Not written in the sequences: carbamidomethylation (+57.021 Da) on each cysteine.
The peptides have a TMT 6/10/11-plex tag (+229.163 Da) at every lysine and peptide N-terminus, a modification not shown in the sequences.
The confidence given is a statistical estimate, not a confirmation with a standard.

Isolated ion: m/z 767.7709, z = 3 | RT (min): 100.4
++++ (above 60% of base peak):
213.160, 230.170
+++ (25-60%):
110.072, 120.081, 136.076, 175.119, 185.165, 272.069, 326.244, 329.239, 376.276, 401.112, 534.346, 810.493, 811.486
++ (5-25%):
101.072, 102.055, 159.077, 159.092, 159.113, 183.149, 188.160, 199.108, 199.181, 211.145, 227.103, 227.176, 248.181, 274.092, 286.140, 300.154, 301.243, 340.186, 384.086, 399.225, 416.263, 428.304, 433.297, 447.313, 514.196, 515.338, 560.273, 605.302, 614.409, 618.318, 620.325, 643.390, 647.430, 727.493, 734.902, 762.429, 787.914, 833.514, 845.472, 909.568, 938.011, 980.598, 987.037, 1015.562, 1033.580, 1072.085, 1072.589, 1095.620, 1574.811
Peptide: VVSVLPIEHQDWLTGK + a sodium ion in place of a proton (+21.982 Da) (site open) (0.90)
Peak annotations: Q immonium 101.07 | E immonium 102.06 | H immonium 110.07 | W immonium 159.09 | tag ion 230.17 | a1 301.24 | b1 329.24 | internal PIE 340.19 | y1 376.28 | b2 428.30 | y2 433.30 | b3 515.34 | y3 534.35 | internal PIEHQ 605.30 | b4 614.41 | y8(2+) 618.32 | y4 647.43 | b5 727.49 | b11(2+) 734.90 | y11(2+) 787.91 | y5 833.51 | y15(2+) 987.04 | y11 1574.81

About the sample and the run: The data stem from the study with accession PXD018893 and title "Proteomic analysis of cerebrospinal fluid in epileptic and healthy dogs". The material is from Canis lupus familiaris. Conditions of this sample: material: cerebrospinal fluid. Peptides were generated by digestion with trypsin. Acquired on Q Exactive Plus.